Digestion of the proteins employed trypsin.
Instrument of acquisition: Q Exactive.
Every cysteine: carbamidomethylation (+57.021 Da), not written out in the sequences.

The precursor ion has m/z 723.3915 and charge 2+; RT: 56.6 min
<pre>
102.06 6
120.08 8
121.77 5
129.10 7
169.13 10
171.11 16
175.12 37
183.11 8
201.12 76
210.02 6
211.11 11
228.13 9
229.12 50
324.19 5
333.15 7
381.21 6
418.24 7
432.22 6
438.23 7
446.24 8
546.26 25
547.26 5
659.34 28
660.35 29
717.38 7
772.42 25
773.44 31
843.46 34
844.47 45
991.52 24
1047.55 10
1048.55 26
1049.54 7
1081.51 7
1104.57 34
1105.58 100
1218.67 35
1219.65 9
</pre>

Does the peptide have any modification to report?
No.

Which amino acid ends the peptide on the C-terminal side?
R, that is, arginine.

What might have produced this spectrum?
EVIGGFALINAADR (confidence 99%)

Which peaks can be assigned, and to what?
175.12 [y1]; 432.22 [y4]; 546.26 [y5]; 659.34 [y6]; 772.42 [y7]; 843.46 [y8]; 1047.55 [y10]; 1104.57 [y11]; 229.12 [b2]; 211.11 [b2-H2O]; 324.19 [b3-H2O]; 381.21 [b4-H2O]; 438.23 [b5-H2O]; 102.06 [a1]; 201.12 [a2]; 171.11 [int(IG)]; 228.13 [int(IN)]; 333.15 [int(GGFA)]; 120.08 [F immonium]

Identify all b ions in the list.
b2.

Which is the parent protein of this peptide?
YCII-related domain-containing protein (RAM_10210, A0A9R0NTT3), residues 71 to 84.

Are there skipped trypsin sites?
No missed cleavages.